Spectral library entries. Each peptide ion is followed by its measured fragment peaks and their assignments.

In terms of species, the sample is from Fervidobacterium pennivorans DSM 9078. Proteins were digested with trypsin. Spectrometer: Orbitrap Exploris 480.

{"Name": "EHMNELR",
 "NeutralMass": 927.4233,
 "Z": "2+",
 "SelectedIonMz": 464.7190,
 "mz": [129.102,156.077,158.092,166.061,175.119,176.081,186.124,193.108,194.093,204.077,221.103,226.552,239.114,244.092,249.098,250.082,250.105,267.109,269.107,271.177,288.203,375.135,380.139,398.148,400.197,405.684,417.246,447.203,455.713,494.183,512.191,514.264,531.289,542.255,589.336,623.221,645.307,662.329,673.300,717.422],
 "relInt": [12,3,7,13,25,8,3,4,4,6,50,8,8,3,75,8,4,37,5,5,34,6,6,5,36,3,7,7,12,3,3,5,41,5,3,3,6,100,4,5],
 "assignment": ["","","y1-17","","y1","","","","","","","","a2","int(NE)","b2-18","","","b2","int(HM)","y2-17","y2","int(MNE)","b3-18","b3","y6^2","","y3","","precursor-18^2","b4-18","b4","y4-17","y4","","","b5-18","y5-17","y5","",""]}
Est. probability: 99%

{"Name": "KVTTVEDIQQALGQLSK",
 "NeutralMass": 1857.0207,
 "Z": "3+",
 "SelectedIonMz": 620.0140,
 "mz": [120.081,129.102,136.076,147.113,157.133,159.091,169.097,173.128,175.119,185.128,200.103,201.123,215.139,226.535,226.567,230.112,234.145,240.097,245.076,347.230,355.177,361.198,406.187,529.334,532.310,535.228,645.393,648.313,668.335,716.428,773.402,776.373,827.464,844.487,886.485,904.424,955.522,975.468,1076.512,1189.602],
 "relInt": [38,54,14,19,79,32,15,14,18,67,13,22,13,22,34,30,24,13,13,15,30,17,28,17,53,55,49,51,13,51,100,35,27,29,31,20,17,18,39,13],
 "assignment": ["","y1-18","","y1","","","","","","","","","","","","","y2","","","y3","","","","b5","y5","","y6","","","y7","b7","","y8-17","y8","b8","","y9-17","","",""]}
Est. probability: 99%